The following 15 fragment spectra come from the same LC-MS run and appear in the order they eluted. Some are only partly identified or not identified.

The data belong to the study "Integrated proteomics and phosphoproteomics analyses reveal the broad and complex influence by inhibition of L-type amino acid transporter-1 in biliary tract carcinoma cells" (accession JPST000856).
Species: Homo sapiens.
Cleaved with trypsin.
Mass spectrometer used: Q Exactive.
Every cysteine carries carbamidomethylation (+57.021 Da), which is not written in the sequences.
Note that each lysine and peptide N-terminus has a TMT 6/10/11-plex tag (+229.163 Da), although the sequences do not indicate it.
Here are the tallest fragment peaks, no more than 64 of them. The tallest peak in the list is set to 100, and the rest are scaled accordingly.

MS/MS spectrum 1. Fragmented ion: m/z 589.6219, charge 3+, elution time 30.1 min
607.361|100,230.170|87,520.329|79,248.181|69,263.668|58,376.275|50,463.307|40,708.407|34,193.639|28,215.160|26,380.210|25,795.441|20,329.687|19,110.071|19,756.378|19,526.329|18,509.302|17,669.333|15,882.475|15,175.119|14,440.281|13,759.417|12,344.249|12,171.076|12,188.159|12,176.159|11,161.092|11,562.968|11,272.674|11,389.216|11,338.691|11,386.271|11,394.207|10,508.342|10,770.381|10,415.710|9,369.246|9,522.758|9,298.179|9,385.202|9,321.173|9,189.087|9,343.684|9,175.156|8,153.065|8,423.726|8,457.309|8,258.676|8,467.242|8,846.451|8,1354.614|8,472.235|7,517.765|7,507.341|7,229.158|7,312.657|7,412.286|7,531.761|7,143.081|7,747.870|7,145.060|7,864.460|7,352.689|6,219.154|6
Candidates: {"RAS[Phospho]CTSSTSGSK": "98%"}
Mods: phosphorylation on S3; Mass error: +0.2 ppm; Precursor neutral mass: 1765.844 Da
Annotation:
m/z 376.275: y1
m/z 463.307: y2
m/z 520.329: y3
m/z 607.361: y4
m/z 708.407: y5
m/z 795.441: y6
m/z 882.475: y7
m/z 386.271: b1
m/z 193.639: b1++
m/z 457.309: b2
m/z 229.158: b2++
m/z 312.657: b3++
m/z 389.216: y6-H2O++
m/z 864.460: y7-H2O
m/z 440.281: b2-NH3
m/z 526.329: b3-H3PO4
m/z 263.668: b3-H3PO4++
m/z 343.684: b4-H3PO4++
m/z 394.207: b5-H3PO4++
m/z 531.761: b8-H3PO4++
m/z 145.060: internal-SG
m/z 161.092: internal-TS-CO
m/z 171.076: internal-TS-H2O
m/z 189.087: internal-TS
m/z 230.170: whole tag

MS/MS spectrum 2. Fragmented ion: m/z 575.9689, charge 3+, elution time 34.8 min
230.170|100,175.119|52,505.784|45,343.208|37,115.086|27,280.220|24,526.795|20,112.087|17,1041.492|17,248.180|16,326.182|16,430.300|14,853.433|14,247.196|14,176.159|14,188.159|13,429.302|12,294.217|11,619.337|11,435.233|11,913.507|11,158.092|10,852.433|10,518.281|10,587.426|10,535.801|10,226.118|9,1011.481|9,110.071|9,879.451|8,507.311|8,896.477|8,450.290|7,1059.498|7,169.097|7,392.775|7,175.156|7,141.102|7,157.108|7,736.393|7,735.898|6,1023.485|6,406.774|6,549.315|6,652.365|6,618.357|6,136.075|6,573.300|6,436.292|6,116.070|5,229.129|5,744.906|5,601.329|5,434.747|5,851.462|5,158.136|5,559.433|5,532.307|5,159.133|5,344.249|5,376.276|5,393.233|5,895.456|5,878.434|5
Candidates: {"KPQSSS[Phospho]TEPAR": "55%", "KPQSS[Phospho]STEPAR": "40%"}
Precursor neutral mass: 1724.885 Da
Annotation under the best match:
m/z 175.119: y1
m/z 343.208: y3
m/z 573.300: y5
m/z 587.426: b1
m/z 294.217: b1++
m/z 406.774: b3++
m/z 450.290: b4++
m/z 157.108: y1-H2O
m/z 158.092: y1-NH3
m/z 229.129: y2-NH3
m/z 326.182: y3-NH3
m/z 1041.492: y10-H3PO4
m/z 559.433: a1
m/z 112.087: imm. R-NH3
m/z 230.170: whole tag

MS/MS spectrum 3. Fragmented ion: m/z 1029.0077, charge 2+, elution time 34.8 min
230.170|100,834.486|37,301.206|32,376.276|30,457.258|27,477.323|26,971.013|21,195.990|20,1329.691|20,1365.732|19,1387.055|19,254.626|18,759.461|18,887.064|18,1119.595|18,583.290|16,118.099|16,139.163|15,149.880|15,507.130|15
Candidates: {"ASS[Phospho]HSSQTQGGGSVTK": "45%", "AS[Phospho]SHSSQTQGGGSVTK": "20%", "ASSHSS[Phospho]QTQGGGSVTK": "10%", "ASSHS[Phospho]SQTQGGGSVTK": "10%"}
Precursor neutral mass: 2056.001 Da
Annotation under the best match:
m/z 376.276: y1
m/z 477.323: y2
m/z 834.486: y7
m/z 1365.732: y12
m/z 301.206: b1
m/z 759.461: y6-H2O
m/z 457.258: b3-H3PO4
m/z 230.170: whole tag

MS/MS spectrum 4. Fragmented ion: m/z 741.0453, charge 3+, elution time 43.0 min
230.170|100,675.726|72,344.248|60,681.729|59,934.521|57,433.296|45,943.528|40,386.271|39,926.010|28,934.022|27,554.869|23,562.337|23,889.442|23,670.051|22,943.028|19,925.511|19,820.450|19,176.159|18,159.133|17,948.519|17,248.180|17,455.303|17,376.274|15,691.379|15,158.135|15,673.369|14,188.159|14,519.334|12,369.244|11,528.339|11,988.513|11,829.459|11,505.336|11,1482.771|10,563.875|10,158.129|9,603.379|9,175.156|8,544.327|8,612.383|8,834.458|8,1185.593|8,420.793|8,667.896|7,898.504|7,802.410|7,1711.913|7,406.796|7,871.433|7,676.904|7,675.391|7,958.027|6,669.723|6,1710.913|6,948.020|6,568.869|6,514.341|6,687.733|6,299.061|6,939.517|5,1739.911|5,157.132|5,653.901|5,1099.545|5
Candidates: {"RPKS[Phospho]QVS[Phospho]EEEGK": "99%"}
Mods: phosphorylation on S4 and phosphorylation on S7; Mass error: -0.9 ppm; Precursor neutral mass: 2220.114 Da
Annotation:
m/z 376.274: y1
m/z 433.296: y2
m/z 562.337: y3
m/z 691.379: y4
m/z 386.271: b1
m/z 420.793: b3++
m/z 544.327: y3-H2O
m/z 673.369: y4-H2O
m/z 802.410: y5-H2O
m/z 889.442: y6-H3PO4
m/z 988.513: y7-H3PO4
m/z 455.303: b4-H3PO4++
m/z 519.334: b5-H3PO4++
m/z 568.869: b6-H3PO4++
m/z 230.170: whole tag

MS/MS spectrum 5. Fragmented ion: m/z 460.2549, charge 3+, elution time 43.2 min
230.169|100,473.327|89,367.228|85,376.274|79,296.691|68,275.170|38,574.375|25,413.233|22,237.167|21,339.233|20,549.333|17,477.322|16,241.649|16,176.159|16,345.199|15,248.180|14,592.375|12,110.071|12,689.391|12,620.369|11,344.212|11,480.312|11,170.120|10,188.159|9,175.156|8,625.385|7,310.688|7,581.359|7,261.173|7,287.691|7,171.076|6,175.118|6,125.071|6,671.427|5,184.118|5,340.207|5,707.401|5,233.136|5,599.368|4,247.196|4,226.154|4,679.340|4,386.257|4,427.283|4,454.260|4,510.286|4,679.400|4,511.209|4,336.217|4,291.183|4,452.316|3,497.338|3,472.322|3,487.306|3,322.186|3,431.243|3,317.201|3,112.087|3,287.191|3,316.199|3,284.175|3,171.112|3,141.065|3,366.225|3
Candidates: {"HLS[Phospho]ASTPK": "95%"}
Mods: phosphorylation on S3; Mass error: +0.4 ppm; Precursor neutral mass: 1377.743 Da
Annotation:
m/z 376.274: y1
m/z 473.327: y2
m/z 237.167: y2++
m/z 574.375: y3
m/z 287.691: y3++
m/z 367.228: b1
m/z 184.118: b1++
m/z 480.312: b2
m/z 549.333: b3-H3PO4
m/z 275.170: b3-H3PO4++
m/z 620.369: b4-H3PO4
m/z 310.688: b4-H3PO4++
m/z 707.401: b5-H3PO4
m/z 339.233: a1
m/z 452.316: a2
m/z 110.071: imm. H
m/z 230.169: whole tag

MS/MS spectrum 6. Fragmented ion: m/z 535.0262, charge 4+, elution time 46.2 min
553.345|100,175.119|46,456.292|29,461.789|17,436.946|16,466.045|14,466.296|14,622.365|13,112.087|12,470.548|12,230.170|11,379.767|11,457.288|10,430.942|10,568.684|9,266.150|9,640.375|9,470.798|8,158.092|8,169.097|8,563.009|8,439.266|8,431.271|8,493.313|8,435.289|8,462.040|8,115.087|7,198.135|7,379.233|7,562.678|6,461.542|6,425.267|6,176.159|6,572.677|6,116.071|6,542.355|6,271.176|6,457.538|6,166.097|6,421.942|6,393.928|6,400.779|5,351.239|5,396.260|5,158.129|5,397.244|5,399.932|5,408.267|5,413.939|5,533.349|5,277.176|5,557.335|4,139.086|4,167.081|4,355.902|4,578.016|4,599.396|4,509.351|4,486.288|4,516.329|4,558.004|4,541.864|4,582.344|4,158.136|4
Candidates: {"M[Oxidation]Y[Phospho]SYPARVPPPPPIAR": "30%", "M[Oxidation]YSY[Phospho]PARVPPPPPIAR": "20%", "M[Oxidation]YS[Phospho]YPARVPPPPPIAR": "10%"}
Precursor neutral mass: 2136.076 Da
Annotation under the best match:
m/z 175.119: y1
m/z 456.292: y4
m/z 553.345: y5
m/z 277.176: y5++
m/z 158.092: y1-NH3
m/z 439.266: y4-NH3
m/z 379.233: internal-PPIA
m/z 112.087: imm. R-NH3
m/z 230.170: whole tag

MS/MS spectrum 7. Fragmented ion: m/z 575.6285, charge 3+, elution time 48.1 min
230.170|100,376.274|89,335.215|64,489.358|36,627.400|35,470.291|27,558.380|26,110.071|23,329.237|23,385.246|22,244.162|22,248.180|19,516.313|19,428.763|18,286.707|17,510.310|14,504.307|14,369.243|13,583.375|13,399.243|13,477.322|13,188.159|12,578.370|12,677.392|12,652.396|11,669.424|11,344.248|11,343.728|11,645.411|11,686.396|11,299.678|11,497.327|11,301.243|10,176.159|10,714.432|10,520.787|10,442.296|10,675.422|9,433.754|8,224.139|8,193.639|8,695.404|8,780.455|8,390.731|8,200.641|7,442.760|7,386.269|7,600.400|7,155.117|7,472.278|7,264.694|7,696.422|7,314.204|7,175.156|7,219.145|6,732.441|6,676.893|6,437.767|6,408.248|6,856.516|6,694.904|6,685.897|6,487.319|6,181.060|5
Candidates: {"RTIS[Phospho]QSSS[Phospho]LK": "90%", "RTIS[Phospho]QSS[Phospho]SLK": "5%"}
Mods: phosphorylation on S4 and phosphorylation on S8; Mass error: -2.3 ppm; Precursor neutral mass: 1723.864 Da
Annotation under the best match:
m/z 376.274: y1
m/z 489.358: y2
m/z 386.269: b1
m/z 193.639: b1++
m/z 487.319: b2
m/z 244.162: b2++
m/z 600.400: b3
m/z 558.380: y3-H3PO4
m/z 645.411: y4-H3PO4
m/z 732.441: y5-H3PO4
m/z 470.291: b2-NH3
m/z 583.375: b3-NH3
m/z 669.424: b4-H3PO4
m/z 335.215: b4-H3PO4++
m/z 399.243: b5-H3PO4++
m/z 442.760: b6-H3PO4++
m/z 230.170: whole tag

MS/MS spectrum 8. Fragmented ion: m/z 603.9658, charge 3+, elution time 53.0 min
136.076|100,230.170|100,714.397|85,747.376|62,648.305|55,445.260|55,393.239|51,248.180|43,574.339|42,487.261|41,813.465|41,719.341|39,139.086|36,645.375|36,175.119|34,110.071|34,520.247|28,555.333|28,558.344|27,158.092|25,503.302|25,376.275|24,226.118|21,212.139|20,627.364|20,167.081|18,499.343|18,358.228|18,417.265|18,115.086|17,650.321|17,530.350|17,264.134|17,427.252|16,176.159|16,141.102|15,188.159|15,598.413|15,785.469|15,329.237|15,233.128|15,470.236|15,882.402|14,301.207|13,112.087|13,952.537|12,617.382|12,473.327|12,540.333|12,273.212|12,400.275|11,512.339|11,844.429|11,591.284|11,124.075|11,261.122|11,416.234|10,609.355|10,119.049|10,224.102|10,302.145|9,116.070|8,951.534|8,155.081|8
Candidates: {"AGSISPGS[Phospho]PPYPQSR": "90%"}
Mods: phosphorylation on S8; Mass error: +5.2 ppm; Precursor neutral mass: 1808.876 Da
Annotation:
m/z 175.119: y1
m/z 487.261: y4
m/z 650.321: y5
m/z 747.376: y6
m/z 844.429: y7
m/z 301.207: b1
m/z 358.228: b2
m/z 445.260: b3
m/z 558.344: b4
m/z 645.375: b5
m/z 158.092: y1-NH3
m/z 470.236: y4-NH3
m/z 427.252: b3-H2O
m/z 540.333: b4-H2O
m/z 627.364: b5-H2O
m/z 273.212: a1
m/z 417.265: a3
m/z 530.350: a4
m/z 617.382: a5
m/z 112.087: imm. R-NH3
m/z 136.076: imm. Y
m/z 230.170: whole tag

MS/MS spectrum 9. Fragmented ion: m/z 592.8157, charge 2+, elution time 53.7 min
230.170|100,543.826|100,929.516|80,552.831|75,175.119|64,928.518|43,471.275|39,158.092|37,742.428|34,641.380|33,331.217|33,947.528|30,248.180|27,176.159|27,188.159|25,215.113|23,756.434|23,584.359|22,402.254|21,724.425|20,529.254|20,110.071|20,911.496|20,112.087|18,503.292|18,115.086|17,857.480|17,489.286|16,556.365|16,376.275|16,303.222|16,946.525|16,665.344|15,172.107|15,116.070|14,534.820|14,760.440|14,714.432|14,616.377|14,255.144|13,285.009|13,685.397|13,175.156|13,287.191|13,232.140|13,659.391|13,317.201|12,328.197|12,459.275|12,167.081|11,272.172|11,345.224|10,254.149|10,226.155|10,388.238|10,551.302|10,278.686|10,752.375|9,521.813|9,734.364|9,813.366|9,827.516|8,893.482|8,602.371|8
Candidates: {"TAS[Phospho]IGTLGR": "95%", "TASIGT[Phospho]LGR": "5%"}
Mods: phosphorylation on S3; Mass error: +0.3 ppm; Precursor neutral mass: 1183.617 Da
Annotation under the best match:
m/z 175.119: y1
m/z 232.140: y2
m/z 345.224: y3
m/z 503.292: y5
m/z 616.377: y6
m/z 331.217: b1
m/z 402.254: b2
m/z 158.092: y1-NH3
m/z 215.113: y2-NH3
m/z 328.197: y3-NH3
m/z 685.397: y7-H3PO4
m/z 756.434: y8-H3PO4
m/z 471.275: b3-H3PO4
m/z 584.359: b4-H3PO4
m/z 641.380: b5-H3PO4
m/z 742.428: b6-H3PO4
m/z 303.222: a1
m/z 543.826: precursor-H3PO4++
m/z 112.087: imm. R-NH3
m/z 230.170: whole tag

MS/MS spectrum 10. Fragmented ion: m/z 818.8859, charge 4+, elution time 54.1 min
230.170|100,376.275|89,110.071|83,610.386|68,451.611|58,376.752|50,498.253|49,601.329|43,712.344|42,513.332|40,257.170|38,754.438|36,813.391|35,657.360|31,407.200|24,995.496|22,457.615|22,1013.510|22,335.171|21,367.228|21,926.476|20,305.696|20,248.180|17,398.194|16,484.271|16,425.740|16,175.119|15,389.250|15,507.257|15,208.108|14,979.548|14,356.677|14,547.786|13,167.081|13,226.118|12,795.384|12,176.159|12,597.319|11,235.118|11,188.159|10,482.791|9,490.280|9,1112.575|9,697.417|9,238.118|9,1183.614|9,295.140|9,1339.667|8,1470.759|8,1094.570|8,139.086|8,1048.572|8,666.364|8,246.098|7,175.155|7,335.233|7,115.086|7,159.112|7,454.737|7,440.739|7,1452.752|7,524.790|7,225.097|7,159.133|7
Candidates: {"HTEDTISVASSLHSS[Phospho]PPAS[Phospho]PQGSPHK": "65%", "HTEDTISVASSLHS[Phospho]SPPAS[Phospho]PQGSPHK": "20%"}
Precursor neutral mass: 3271.514 Da
Annotation under the best match:
m/z 376.275: y1
m/z 513.332: y2
m/z 257.170: y2++
m/z 610.386: y3
m/z 305.696: y3++
m/z 697.417: y4
m/z 754.438: y5
m/z 979.548: y7
m/z 490.280: y7++
m/z 367.228: b1
m/z 597.319: b3
m/z 712.344: b4
m/z 356.677: b4++
m/z 813.391: b5
m/z 407.200: b5++
m/z 926.476: b6
m/z 1013.510: b7
m/z 507.257: b7++
m/z 1112.575: b8
m/z 1183.614: b9
m/z 1470.759: b12
m/z 1048.572: y8-H3PO4
m/z 524.790: y8-H3PO4++
m/z 657.360: y11-H3PO4++
m/z 795.384: b5-H2O
m/z 398.194: b5-H2O++
m/z 454.737: b6-H2O++
m/z 995.496: b7-H2O
m/z 498.253: b7-H2O++
m/z 1094.570: b8-H2O
m/z 547.786: b8-H2O++
m/z 1339.667: b11-H2O
m/z 1452.752: b12-H2O
m/z 225.097: internal-HS
m/z 226.118: internal-PQ
m/z 235.118: internal-PH
m/z 110.071: imm. H
m/z 230.170: whole tag

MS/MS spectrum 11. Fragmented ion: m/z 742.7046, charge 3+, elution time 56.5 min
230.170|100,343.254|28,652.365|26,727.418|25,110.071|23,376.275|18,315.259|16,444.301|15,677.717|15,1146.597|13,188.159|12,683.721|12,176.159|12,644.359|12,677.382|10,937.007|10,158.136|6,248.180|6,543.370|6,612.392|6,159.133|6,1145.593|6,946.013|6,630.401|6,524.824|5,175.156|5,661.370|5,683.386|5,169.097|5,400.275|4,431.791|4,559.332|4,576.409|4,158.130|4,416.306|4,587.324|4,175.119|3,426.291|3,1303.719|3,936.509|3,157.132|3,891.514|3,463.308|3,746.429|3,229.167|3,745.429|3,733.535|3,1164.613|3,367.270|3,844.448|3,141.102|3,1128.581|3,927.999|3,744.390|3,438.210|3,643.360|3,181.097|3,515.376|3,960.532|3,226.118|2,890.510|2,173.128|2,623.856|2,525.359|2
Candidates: {"LTVS[Phospho]DGES[Phospho]GEEKK": "99%"}
Mods: phosphorylation on S4 and phosphorylation on S8; Mass error: +3.7 ppm; Precursor neutral mass: 2225.092 Da
Annotation:
m/z 376.275: y1
m/z 733.535: y2
m/z 367.270: y2++
m/z 431.791: y3++
m/z 524.824: y5++
m/z 343.254: b1
m/z 444.301: b2
m/z 543.370: b3
m/z 559.332: y6-H3PO4++
m/z 623.856: y7-H3PO4++
m/z 1303.719: y8-H3PO4
m/z 652.365: y8-H3PO4++
m/z 426.291: b2-H2O
m/z 525.359: b3-H2O
m/z 612.392: b4-H3PO4
m/z 727.418: b5-H3PO4
m/z 315.259: a1
m/z 416.306: a2
m/z 515.376: a3
m/z 230.170: whole tag

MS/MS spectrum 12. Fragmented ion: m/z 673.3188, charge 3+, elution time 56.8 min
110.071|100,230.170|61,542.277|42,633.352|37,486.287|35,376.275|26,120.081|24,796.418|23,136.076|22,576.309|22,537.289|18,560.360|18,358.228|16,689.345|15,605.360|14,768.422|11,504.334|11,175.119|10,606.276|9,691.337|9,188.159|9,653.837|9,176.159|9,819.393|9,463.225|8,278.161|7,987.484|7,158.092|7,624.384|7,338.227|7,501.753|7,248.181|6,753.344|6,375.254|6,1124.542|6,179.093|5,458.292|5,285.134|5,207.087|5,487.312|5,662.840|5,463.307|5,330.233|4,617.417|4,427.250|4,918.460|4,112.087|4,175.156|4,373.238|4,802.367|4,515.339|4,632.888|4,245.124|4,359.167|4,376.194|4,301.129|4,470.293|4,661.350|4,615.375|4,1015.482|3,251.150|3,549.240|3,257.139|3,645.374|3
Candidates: {"QQFYHS[Phospho]VQDLSGGSR": "99%"}
Mods: phosphorylation on S6; Mass error: +4.4 ppm; Precursor neutral mass: 2016.935 Da
Annotation:
m/z 175.119: y1
m/z 376.194: y4
m/z 463.225: y5
m/z 576.309: y6
m/z 691.337: y7
m/z 819.393: y8
m/z 918.460: y9
m/z 358.228: b1
m/z 486.287: b2
m/z 633.352: b3
m/z 796.418: b4
m/z 158.092: y1-NH3
m/z 245.124: y2-NH3
m/z 359.167: y4-NH3
m/z 802.367: y8-NH3
m/z 987.484: y10-H3PO4
m/z 1124.542: y11-H3PO4
m/z 501.753: b6-H3PO4++
m/z 330.233: a1
m/z 458.292: a2
m/z 605.360: a3
m/z 768.422: a4
m/z 301.129: internal-YH
m/z 110.071: imm. H
m/z 112.087: imm. R-NH3
m/z 120.081: imm. F
m/z 136.076: imm. Y
m/z 230.170: whole tag

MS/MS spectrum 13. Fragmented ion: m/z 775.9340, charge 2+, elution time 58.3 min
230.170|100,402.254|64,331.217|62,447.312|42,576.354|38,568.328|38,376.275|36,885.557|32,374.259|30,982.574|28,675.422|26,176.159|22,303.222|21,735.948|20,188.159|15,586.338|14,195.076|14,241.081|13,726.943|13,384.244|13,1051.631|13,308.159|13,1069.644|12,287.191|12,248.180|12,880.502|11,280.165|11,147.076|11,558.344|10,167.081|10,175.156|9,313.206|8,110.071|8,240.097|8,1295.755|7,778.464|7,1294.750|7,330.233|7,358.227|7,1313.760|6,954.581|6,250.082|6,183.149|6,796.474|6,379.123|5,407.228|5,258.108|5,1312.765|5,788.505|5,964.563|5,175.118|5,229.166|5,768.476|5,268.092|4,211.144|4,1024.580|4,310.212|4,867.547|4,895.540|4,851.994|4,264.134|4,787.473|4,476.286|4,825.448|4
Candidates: {"TAPS[Phospho]PLVEAK": "99%"}
Mods: phosphorylation on S4; Mass error: +0.8 ppm; Precursor neutral mass: 1549.853 Da
Annotation:
m/z 376.275: y1
m/z 447.312: y2
m/z 576.354: y3
m/z 675.422: y4
m/z 788.505: y5
m/z 885.557: y6
m/z 331.217: b1
m/z 402.254: b2
m/z 558.344: y3-H2O
m/z 867.547: y6-H2O
m/z 954.581: y7-H3PO4
m/z 1051.631: y8-H3PO4
m/z 384.244: b2-H2O
m/z 568.328: b4-H3PO4
m/z 778.464: b6-H3PO4
m/z 303.222: a1
m/z 374.259: a2
m/z 726.943: precursor-H3PO4++
m/z 183.149: internal-PL-CO
m/z 211.144: internal-PL
m/z 310.212: internal-PLV
m/z 230.170: whole tag

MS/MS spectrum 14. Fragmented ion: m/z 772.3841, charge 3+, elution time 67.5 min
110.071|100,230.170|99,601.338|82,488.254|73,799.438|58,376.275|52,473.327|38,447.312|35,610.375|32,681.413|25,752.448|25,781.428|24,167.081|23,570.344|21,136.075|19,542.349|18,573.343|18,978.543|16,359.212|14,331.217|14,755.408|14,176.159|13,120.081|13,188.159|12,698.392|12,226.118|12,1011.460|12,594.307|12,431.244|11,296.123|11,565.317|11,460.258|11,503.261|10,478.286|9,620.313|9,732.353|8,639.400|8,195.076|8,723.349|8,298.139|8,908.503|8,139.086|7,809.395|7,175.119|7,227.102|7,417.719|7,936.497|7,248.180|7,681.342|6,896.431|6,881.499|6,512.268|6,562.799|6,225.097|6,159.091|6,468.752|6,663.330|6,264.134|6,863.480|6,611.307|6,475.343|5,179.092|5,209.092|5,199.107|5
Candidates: {"EEIPTHSFS[Phospho]PEAAYAK": "60%", "EEIPTHS[Phospho]FSPEAAYAK": "40%"}
Precursor neutral mass: 2314.130 Da
Annotation under the best match:
m/z 376.275: y1
m/z 447.312: y2
m/z 610.375: y3
m/z 681.413: y4
m/z 752.448: y5
m/z 881.499: y6
m/z 978.543: y7
m/z 359.212: b1
m/z 488.254: b2
m/z 601.338: b3
m/z 698.392: b4
m/z 799.438: b5
m/z 936.497: b6
m/z 468.752: b6++
m/z 512.268: b7++
m/z 863.480: y6-H2O
m/z 781.428: b5-H2O
m/z 503.261: b7-H2O++
m/z 620.313: b9-H3PO4++
m/z 331.217: a1
m/z 460.258: a2
m/z 573.343: a3
m/z 908.503: a6
m/z 199.107: internal-PT
m/z 209.092: internal-PE-H2O
m/z 225.097: internal-HS
m/z 227.102: internal-PE
m/z 298.139: internal-PEA
m/z 110.071: imm. H
m/z 120.081: imm. F
m/z 136.075: imm. Y
m/z 230.170: whole tag

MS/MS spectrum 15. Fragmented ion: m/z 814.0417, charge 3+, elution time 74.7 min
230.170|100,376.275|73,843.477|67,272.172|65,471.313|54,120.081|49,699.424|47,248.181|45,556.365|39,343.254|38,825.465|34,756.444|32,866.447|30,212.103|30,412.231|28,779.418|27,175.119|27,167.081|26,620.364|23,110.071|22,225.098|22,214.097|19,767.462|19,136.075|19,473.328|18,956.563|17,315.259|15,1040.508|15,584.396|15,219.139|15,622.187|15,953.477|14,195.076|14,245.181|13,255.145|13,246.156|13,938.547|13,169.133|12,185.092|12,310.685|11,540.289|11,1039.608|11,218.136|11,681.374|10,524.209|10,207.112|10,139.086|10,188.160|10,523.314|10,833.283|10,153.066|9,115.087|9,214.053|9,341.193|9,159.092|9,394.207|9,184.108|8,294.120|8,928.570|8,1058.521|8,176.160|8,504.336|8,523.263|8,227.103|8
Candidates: {"LQLDGSLT[Phospho]M[Oxidation]SSSGSLQAS[Phospho]PR": "30%", "LQLDGSLTM[Oxidation]SSSGS[Phospho]LQAS[Phospho]PR": "20%", "LQLDGSLTM[Oxidation]SSS[Phospho]GSLQAS[Phospho]PR": "15%", "LQLDGSLTM[Oxidation]SS[Phospho]SGSLQAS[Phospho]PR": "15%"}
Precursor neutral mass: 2439.103 Da
Annotation under the best match:
m/z 175.119: y1
m/z 272.172: y2
m/z 343.254: b1
m/z 471.313: b2
m/z 584.396: b3
m/z 699.424: b4
m/z 756.444: b5
m/z 843.477: b6
m/z 956.563: b7
m/z 255.145: y2-NH3
m/z 341.193: y3-H3PO4
m/z 412.231: y4-H3PO4
m/z 540.289: y5-H3PO4
m/z 1058.521: y11-H3PO4
m/z 825.465: b6-H2O
m/z 938.547: b7-H2O
m/z 315.259: a1
m/z 928.570: a7
m/z 230.170: whole tag